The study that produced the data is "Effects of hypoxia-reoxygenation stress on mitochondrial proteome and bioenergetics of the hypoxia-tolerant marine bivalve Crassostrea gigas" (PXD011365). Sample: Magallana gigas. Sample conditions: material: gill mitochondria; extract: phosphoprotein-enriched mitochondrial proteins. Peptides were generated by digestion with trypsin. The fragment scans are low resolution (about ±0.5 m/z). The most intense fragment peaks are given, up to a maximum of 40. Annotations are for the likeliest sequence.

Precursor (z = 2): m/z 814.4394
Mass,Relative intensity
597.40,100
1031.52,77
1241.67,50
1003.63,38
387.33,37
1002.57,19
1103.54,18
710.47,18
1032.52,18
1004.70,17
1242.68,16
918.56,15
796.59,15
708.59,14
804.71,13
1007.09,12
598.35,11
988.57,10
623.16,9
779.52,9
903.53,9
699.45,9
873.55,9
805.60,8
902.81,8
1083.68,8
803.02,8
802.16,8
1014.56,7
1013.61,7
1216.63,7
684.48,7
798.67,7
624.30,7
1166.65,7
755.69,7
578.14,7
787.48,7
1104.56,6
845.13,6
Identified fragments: y3 +PDR at 387.33, y5 +PI at 597.40, y6 +L at 710.47, y7 +Y at 873.55, y8 +D at 988.57, y9 +D at 1103.54, y10 +L at 1216.63, y12^2+ +QA at 708.59, b8 at 918.56, b9 +L at 1031.52, b11 +PI at 1241.67, y12-H2O^2+ at 699.45, b9-H2O at 1013.61, b9-NH3 at 1014.56, a9 at 1003.63, y5 isotope at 598.35, b9 isotope at 1032.52, y9 isotope at 1104.56, b11 isotope at 1242.68
Candidate sequences:
* LVQALDDYLPIPDR, almost certain
Mods: none; Calculated monoisotopic mass: 1626.8617 Da; Error: +1.6 ppm; Matched intensity: 70%; Bond coverage: 8 of 13; Precursor neutral mass: 1626.864 Da